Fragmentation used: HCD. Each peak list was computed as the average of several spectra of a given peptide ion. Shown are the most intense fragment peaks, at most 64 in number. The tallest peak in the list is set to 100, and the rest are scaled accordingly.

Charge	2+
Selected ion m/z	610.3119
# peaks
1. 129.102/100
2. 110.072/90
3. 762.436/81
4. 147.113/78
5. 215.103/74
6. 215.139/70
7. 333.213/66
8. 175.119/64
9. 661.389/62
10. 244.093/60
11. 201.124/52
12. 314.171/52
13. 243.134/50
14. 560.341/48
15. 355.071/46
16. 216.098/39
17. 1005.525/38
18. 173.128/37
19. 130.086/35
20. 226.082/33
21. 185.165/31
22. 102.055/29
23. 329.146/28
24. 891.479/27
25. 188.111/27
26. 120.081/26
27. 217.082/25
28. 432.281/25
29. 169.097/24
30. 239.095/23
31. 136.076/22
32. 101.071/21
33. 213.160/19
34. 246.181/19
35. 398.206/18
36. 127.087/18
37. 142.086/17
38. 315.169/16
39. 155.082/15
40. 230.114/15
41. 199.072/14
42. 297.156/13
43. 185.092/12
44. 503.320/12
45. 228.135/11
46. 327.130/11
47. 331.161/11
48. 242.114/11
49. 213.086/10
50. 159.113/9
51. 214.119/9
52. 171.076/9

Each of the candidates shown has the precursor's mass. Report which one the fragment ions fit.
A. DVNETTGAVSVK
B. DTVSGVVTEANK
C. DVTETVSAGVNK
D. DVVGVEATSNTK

DVNETTGAVSVK (A). Matched b and y ions stand at 12 for A, 2 for B, 3 for C and 4 for D.

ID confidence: near certain
Interpreted peaks:
  129.10 y1-H2O
  762.44 y8
  147.11 y1
  215.10 b2
  333.21 y3
  661.39 y7
  560.34 y6
  1005.53 y10
  130.09 y1-NH3
  102.06 imm E
  329.15 b3
  891.48 y9
  432.28 y4
  246.18 y2
  315.17 GAVS internal
  230.11 TGA internal
  503.32 y5
  228.14 GAV internal
  331.16 TTGA internal